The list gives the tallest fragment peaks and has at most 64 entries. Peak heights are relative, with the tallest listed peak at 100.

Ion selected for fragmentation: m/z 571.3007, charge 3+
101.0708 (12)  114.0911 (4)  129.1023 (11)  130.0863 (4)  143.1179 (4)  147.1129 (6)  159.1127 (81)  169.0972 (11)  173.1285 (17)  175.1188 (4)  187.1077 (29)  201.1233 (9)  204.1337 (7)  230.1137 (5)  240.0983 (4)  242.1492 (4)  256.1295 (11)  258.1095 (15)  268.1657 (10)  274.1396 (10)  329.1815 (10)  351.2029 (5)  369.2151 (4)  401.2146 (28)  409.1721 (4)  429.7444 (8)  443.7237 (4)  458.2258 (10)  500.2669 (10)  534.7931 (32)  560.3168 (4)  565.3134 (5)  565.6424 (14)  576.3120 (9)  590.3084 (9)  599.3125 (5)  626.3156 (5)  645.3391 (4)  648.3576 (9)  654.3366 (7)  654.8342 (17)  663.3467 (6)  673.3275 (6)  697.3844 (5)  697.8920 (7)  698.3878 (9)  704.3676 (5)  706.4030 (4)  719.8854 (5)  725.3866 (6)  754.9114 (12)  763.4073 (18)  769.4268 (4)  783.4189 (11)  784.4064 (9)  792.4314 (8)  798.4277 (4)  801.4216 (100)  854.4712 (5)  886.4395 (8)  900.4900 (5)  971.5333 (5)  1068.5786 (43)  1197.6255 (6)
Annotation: 147.1129 y1, 576.3120 y5, 704.3676 y6, 801.4216 y7, 401.2146 y7^2, 900.4900 y8, 971.5333 y9, 1068.5786 y10, 534.7931 y10^2, 1197.6255 y11, 599.3125 y11^2, 663.3467 y12^2, 719.8854 y13^2, 763.4073 y14^2, 187.1077 b2, 274.1396 b3, 129.1023 y1-H2O, 130.0863 y1-NH3, 590.3084 y11-H2O^2, 654.3366 y12-H2O^2, 654.8342 y12-NH3^2, 169.0972 b2-H2O, 256.1295 b3-H2O, 369.2151 b4-H2O, 626.3156 b6-H2O, 159.1127 a2, 173.1285 int(SL-CO), 201.1233 int(SL), 230.1137 int(QE-CO), 240.0983 int(QE-H2O), 242.1492 int(LQ), 258.1095 int(QE), 268.1657 int(PAV), 329.1815 int(SLQ), 458.2258 int(SLQE), 101.0708 immonium Q
Rank 1: SVSLQEPAVPQSGREK (highly likely)
PTMs: none
Chemical formula: C72H122N22O26
Error: -5.7 ppm
Backbone bonds with an ion: 11 of 15
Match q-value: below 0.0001
Protein's organism: Akkermansia muciniphila
Neutral mass: 1710.880 Da
Order taken from the database: S1-V2, S12-E15

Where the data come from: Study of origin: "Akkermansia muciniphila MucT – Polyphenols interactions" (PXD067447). Sample organism: Akkermansia muciniphila ATCC BAA-835. Conditions of this sample: strain: MucT (ATCC BAA-835); material: cells; medium: basal medium; treatment: vehicle control; time: 12 h. Protease used: trypsin. The instrument in this experiment was Orbitrap Exploris 480; ions were fragmented by HCD.